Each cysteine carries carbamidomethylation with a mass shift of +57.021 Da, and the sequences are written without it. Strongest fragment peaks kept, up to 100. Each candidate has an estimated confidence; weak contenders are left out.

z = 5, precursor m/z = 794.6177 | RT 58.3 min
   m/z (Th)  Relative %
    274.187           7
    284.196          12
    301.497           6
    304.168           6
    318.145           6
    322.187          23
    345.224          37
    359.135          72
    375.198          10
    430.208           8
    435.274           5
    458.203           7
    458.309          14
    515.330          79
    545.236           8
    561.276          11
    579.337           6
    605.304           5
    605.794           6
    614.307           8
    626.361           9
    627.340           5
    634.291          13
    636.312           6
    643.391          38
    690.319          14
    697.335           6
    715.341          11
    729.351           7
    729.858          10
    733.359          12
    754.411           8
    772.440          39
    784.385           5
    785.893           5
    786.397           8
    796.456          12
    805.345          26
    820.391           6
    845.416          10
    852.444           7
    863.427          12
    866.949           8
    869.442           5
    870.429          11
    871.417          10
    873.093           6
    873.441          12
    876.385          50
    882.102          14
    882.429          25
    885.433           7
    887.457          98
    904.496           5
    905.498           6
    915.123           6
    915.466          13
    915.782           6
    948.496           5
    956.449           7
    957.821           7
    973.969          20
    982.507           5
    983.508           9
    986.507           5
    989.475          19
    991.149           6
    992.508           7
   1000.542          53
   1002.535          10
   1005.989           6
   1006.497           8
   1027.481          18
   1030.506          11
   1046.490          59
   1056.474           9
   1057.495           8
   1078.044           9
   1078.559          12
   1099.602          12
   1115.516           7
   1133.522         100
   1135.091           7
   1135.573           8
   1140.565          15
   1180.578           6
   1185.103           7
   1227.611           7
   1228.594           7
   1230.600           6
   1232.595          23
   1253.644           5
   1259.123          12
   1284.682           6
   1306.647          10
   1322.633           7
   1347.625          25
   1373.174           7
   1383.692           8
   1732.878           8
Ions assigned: 274.187 -> y2; 284.196 -> b3; 345.224 -> y3; 458.309 -> y4; 515.330 -> y5; 626.361 -> y6-NH3; 634.291 -> int PHDVGQ; 643.391 -> y6; 754.411 -> y7-H2O; 772.440 -> y7; 866.949 -> y16++; 869.442 -> y8-H2O; 870.429 -> y8-NH3; 887.457 -> y8; 983.508 -> y9-NH3; 1000.542 -> y9; 1078.044 -> y20++; 1099.602 -> y10; 1185.103 -> y22++; 1227.611 -> b24-NH3++; 1253.644 -> b13; 1284.682 -> y12; 1732.878 -> y16
Peptide: IIGPTTAEDRGAAISFTLGDIHPHDVGQVLDEQGIAVR
Estimated probability: 90%
PTMs: none
Precursor error: +3.3 ppm
Intensity explained: 34%
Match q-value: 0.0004
From protein: cysteine desulfurase (OGH68_08305, A0ABY6I685)
Residues: 334-371
Taxon: Streptomyces peucetius
Precursor neutral mass: 3968.052 Da

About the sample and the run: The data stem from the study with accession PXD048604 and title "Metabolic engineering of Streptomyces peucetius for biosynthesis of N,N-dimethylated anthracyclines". The sample originates from Streptomyces peucetius subsp. caesius. The digest was prepared with trypsin. Recorded with HCD fragmentation (instrument: Q Exactive HF).